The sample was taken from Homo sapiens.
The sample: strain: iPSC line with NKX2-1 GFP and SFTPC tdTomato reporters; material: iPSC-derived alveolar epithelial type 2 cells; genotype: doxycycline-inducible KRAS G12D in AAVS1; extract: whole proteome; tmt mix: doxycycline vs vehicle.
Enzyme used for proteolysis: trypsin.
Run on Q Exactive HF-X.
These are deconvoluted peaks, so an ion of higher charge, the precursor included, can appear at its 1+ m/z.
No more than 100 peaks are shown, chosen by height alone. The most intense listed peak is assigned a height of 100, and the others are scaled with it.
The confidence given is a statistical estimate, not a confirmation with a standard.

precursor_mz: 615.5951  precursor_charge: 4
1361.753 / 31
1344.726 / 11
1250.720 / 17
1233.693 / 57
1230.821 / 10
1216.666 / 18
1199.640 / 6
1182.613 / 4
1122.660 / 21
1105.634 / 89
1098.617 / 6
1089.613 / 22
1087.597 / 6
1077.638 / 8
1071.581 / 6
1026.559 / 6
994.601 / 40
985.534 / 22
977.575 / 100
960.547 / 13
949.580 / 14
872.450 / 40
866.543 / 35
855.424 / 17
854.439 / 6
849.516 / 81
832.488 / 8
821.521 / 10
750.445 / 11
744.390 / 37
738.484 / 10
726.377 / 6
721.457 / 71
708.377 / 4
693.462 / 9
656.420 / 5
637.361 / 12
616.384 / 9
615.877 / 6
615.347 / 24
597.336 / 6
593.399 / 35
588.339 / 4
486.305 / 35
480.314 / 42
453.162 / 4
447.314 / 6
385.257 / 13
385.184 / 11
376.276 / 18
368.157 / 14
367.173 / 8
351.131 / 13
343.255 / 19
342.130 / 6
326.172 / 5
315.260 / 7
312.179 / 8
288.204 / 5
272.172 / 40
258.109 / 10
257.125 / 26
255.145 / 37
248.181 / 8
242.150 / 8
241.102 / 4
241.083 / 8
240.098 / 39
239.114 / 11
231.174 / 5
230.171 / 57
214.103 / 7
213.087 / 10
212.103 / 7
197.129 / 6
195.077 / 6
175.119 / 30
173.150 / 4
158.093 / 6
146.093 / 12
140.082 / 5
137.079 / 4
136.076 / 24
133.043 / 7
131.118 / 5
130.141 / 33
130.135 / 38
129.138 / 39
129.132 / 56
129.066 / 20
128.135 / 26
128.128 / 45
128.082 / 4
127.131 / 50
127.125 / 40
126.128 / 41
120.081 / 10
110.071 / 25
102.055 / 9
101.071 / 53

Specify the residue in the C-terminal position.
Arginine [R].

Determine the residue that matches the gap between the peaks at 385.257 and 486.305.
The gap is 101.048, which matches threonine (T), residue mass 101.048.

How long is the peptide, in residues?
A total of 18 residues.

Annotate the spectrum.
- y1 +R, 175.119
- y2 +P, 272.172
- y3 +L, 385.257
- y4 +T, 486.305
- y6 +EE, 744.390
- y7 +Q, 872.450
- y8 +L, 985.534
- y9 +L, 1098.617
- b1 +(tmt)-I, 343.255
- b2 +H, 480.314
- b3 +L, 593.399
- b4 +Q, 721.457
- b5 +Q, 849.516
- b6 +Q, 977.575
- b7 +Q, 1105.634
- b8 +Q, 1233.693
- b9 +Q, 1361.753
- y1-NH3, 158.093
- y2-NH3, 255.145
- y5-H2O, 597.336
- y6-H2O, 726.377
- y7-H2O, 854.439
- y7-NH3, 855.424
- b5-NH3, 832.488
- b6-NH3, 960.547
- b8-NH3, 1216.666
- b9-NH3, 1344.726
- a1, 315.260
- a4, 693.462
- a5, 821.521
- a6, 949.580
- a7, 1077.638
- internal QE-H2O, 240.098
- internal LQ, 242.150
- internal QQ, 257.125
- internal QE, 258.109
- internal QQQ, 385.184
- imm(Q), 101.071
- imm(E), 102.055
- imm(H), 110.071
- whole tag, 230.171
- reporter, 126.128
- reporter, 127.125
- reporter, 127.131
- reporter, 128.128
- reporter, 128.135
- reporter, 129.132
- reporter, 129.138
- reporter, 130.135
- reporter, 130.141
- whole tag iso1, 231.174
- internal QE-H2O iso1, 241.102

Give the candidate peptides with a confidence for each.
(tmt)-IHLQQQQQQLLQEETLPR (secure)